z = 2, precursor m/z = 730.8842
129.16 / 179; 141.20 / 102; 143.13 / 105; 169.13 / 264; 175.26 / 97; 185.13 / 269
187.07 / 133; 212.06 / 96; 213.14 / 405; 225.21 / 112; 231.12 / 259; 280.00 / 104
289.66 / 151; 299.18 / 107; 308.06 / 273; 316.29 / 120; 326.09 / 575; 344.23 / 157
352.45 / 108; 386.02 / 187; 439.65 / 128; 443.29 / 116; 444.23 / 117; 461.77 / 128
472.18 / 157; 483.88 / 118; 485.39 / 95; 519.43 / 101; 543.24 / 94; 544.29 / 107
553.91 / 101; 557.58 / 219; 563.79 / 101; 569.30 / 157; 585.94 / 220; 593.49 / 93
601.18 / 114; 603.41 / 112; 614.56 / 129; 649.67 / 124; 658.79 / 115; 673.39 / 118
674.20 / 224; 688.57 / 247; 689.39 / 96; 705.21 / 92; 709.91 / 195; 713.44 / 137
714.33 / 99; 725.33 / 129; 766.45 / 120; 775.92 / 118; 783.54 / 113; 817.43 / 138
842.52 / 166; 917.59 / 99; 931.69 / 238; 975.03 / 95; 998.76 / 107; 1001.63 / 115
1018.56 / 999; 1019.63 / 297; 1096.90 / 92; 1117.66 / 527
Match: ETIVSNESAEIIR, probability 99%
Elemental formula: C61H105N17O24
Monoisotopic mass: 1459.7518 Da
Ions assigned: 175.26 y1, 213.14 b2-H2O, 231.12 b2, 316.29 a3, 326.09 b3-H2O, 344.23 b3, 443.29 b4, 688.57 y6, 689.39 y6+i, 817.43 y7, 842.52 b8-H2O, 1018.56 y9, 1019.63 y9+i, 1117.66 y10

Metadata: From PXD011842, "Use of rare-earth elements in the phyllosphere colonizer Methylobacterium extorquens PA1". The biological source of the sample is Methylorubrum extorquens PA1. Conditions of this sample: strain: PA1; material: bacterial cells; setting: in planta (Arabidopsis thaliana phyllosphere). The proteins had been digested by trypsin. Instrument: Orbitrap Fusion (fragmentation by HCD). Fragment m/z values are accurate only to about 0.5.